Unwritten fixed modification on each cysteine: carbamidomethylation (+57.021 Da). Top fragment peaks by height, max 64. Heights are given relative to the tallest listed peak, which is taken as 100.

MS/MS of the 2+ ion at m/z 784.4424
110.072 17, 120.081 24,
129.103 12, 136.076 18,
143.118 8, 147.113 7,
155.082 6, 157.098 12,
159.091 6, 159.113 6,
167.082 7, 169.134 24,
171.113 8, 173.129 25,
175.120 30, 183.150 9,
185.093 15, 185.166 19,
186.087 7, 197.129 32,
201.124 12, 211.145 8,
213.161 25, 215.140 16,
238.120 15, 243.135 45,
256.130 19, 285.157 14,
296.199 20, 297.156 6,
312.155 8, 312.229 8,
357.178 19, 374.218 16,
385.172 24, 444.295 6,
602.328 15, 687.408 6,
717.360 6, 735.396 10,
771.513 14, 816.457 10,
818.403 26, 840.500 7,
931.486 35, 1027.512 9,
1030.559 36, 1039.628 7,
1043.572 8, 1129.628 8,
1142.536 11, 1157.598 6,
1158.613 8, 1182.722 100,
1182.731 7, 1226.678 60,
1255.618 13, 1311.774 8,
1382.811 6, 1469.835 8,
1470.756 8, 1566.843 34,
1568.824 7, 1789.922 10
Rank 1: LEVPVVLTDIDQAR
Confidence: highly likely
Modifications: none
Molecular formula: C69H118N18O23
Calculated mass: 1566.8617 Da
Matched intensity: 33%
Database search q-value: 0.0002
Protein match: Fatty acid oxidation complex subunit alpha (fadJ2, A0ABY3YXY3)
Protein positions: 360-373
Species: Streptomyces rimosus
Stretches of unproven order: L1-E2, I10-D11, Q12-A13
What each peak is: y1 +R 175.120 | y3 +QA 374.218 | y5 +ID 602.328 | y6 +D 717.360 | y7 +T 818.403 | y8 +L 931.486 | y9 +V 1030.559 | y10 +V 1129.628 | y11 +P 1226.678 | b2 +LE 243.135 | a2 215.140 | int(VPV) 296.199 | int(VVL) 312.229 | int(IDQ) 357.178

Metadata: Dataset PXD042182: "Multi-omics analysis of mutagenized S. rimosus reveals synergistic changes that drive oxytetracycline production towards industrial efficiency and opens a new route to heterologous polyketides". The sample is from Streptomyces rimosus subsp. rimosus. Sample details: material: cells. Peptides were produced with trypsin as the protease. MS used: Q Exactive HF. Charge deconvolution was applied to those fragments whose charge was readable.